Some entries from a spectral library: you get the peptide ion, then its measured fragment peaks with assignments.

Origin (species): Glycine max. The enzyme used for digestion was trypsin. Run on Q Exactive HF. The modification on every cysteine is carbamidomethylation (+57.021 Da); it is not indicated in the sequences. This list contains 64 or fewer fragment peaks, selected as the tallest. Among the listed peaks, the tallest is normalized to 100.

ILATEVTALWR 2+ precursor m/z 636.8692
89.071 Th, 3
92.366 Th, 3
101.071 Th, 6
102.055 Th, 11 imm(E)
104.053 Th, 8
110.072 Th, 33
120.081 Th, 50
127.087 Th, 5
129.102 Th, 28
130.065 Th, 12
130.086 Th, 11
136.076 Th, 39
143.118 Th, 6
145.097 Th, 5 internal-AT-CO
147.113 Th, 16
155.081 Th, 7 internal-AT-H2O
157.133 Th, 7 internal-LA-CO
159.092 Th, 18 imm(W)
170.060 Th, 9
171.113 Th, 4
173.092 Th, 7 internal-AT
173.129 Th, 3 internal-VT-CO
175.119 Th, 26 y1
183.112 Th, 4 internal-VT-H2O
183.149 Th, 7
185.128 Th, 9 internal-LA
185.164 Th, 4
199.180 Th, 100 a2
201.123 Th, 5 internal-VT
203.102 Th, 4 internal-TE-CO
207.113 Th, 11
211.143 Th, 8
213.087 Th, 6 internal-TE-H2O
215.139 Th, 4
223.108 Th, 14
227.175 Th, 67 b2
228.135 Th, 6
231.097 Th, 10 internal-TE
235.107 Th, 9
244.165 Th, 21
260.196 Th, 4
268.165 Th, 4 internal-LAT-H2O
284.124 Th, 7 internal-ATE-H2O
286.175 Th, 4 internal-LAT
288.083 Th, 6
298.211 Th, 10 b3
302.134 Th, 5 internal-ATE
310.212 Th, 5
314.135 Th, 4
344.170 Th, 7 y2-NH3
359.158 Th, 7
361.198 Th, 8 y2
474.285 Th, 8 y3
514.775 Th, 4 y9-H2O(2+)
545.319 Th, 12 y4
646.367 Th, 36 y5
745.434 Th, 31 y6
762.316 Th, 8
874.479 Th, 21 y7
888.560 Th, 9
975.526 Th, 31 y8
1028.549 Th, 7 y9-H2O
1046.562 Th, 71 y9
1159.634 Th, 9
Conf.: secure

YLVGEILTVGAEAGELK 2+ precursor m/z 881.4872
121.084 Th, 3
129.065 Th, 4 internal-GA
129.102 Th, 29 y1-H2O
130.064 Th, 9
130.086 Th, 8 y1-NH3
136.066 Th, 5
136.075 Th, 94 imm(Y)
147.112 Th, 19 y1
155.081 Th, 4
157.096 Th, 8 internal-VG
159.091 Th, 7
171.112 Th, 5
175.118 Th, 8
183.148 Th, 4
185.164 Th, 7 internal-LV-CO
187.071 Th, 8 internal-GE
197.128 Th, 5 internal-LT-H2O
199.181 Th, 7
200.102 Th, 5
201.122 Th, 7 internal-TV
211.144 Th, 4
213.160 Th, 6 internal-LV
215.138 Th, 15 internal-LT
228.133 Th, 8 internal-VGA
233.164 Th, 5
236.280 Th, 4
242.148 Th, 6
243.133 Th, 7 internal-EI
249.159 Th, 100 a2
254.149 Th, 4
258.107 Th, 8 internal-GAE
260.197 Th, 7 y2
263.138 Th, 5
277.154 Th, 84 b2
286.138 Th, 27 internal-VGE
299.101 Th, 4
300.154 Th, 28 internal-GEI
350.135 Th, 5
354.202 Th, 5
371.230 Th, 8 y3-H2O
376.223 Th, 5 b3
399.222 Th, 9 internal-LVGE
417.217 Th, 6
446.262 Th, 21 y4
463.218 Th, 7
512.307 Th, 6
515.211 Th, 7
517.298 Th, 29 y5
534.292 Th, 5 a5
562.288 Th, 9 b5
595.345 Th, 7
646.345 Th, 17 y6
647.365 Th, 6
675.373 Th, 7 b6
774.399 Th, 63 y8
873.459 Th, 26 y9
974.509 Th, 49 y10
975.525 Th, 25
1087.598 Th, 49 y11
1200.686 Th, 18 y12
1386.750 Th, 32 y14
1485.792 Th, 7
1486.814 Th, 7
Conf.: secure

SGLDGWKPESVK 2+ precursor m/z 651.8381
101.071 Th, 10
102.056 Th, 4 imm(E)
110.072 Th, 15
117.066 Th, 4 a2
120.081 Th, 23
127.087 Th, 10
129.102 Th, 100 y1-H2O
130.087 Th, 54 y1-NH3
136.076 Th, 61
143.118 Th, 19 internal-GL-CO
145.061 Th, 15 b2
145.097 Th, 10
147.113 Th, 65 y1
159.092 Th, 23 imm(W)
171.113 Th, 10 internal-GL
173.093 Th, 11
175.119 Th, 14
185.093 Th, 4
185.129 Th, 5
186.124 Th, 4
187.144 Th, 5
200.139 Th, 6
201.123 Th, 12 internal-LD-CO
211.144 Th, 4
215.139 Th, 6
227.103 Th, 4 internal-PE
228.135 Th, 6
229.119 Th, 17 internal-LD
246.182 Th, 11 y2
258.145 Th, 18 b3
276.169 Th, 5
286.141 Th, 11 internal-GLD
296.124 Th, 4 internal-PES-H2O
314.134 Th, 15 internal-PES
327.165 Th, 4
333.214 Th, 16 y3
352.197 Th, 4
352.690 Th, 13
355.162 Th, 4 b4-H2O
373.172 Th, 16 b4
399.206 Th, 4
413.201 Th, 16 internal-PESV
414.211 Th, 4
465.753 Th, 12 y8(2+)
515.253 Th, 4
523.277 Th, 18 y9(2+)
523.772 Th, 10
541.297 Th, 16 y5-H2O
559.309 Th, 90 y5
579.805 Th, 5
588.278 Th, 11 a6
598.266 Th, 4 b6-H2O
607.315 Th, 6
608.821 Th, 5
616.274 Th, 4 b6
642.834 Th, 4 parent-H2O(2+)
669.393 Th, 5 y6-H2O
687.403 Th, 26 y6
704.382 Th, 21
856.676 Th, 4
873.474 Th, 11 y7
930.507 Th, 21 y8
931.495 Th, 13
1045.521 Th, 22 y9
Conf.: secure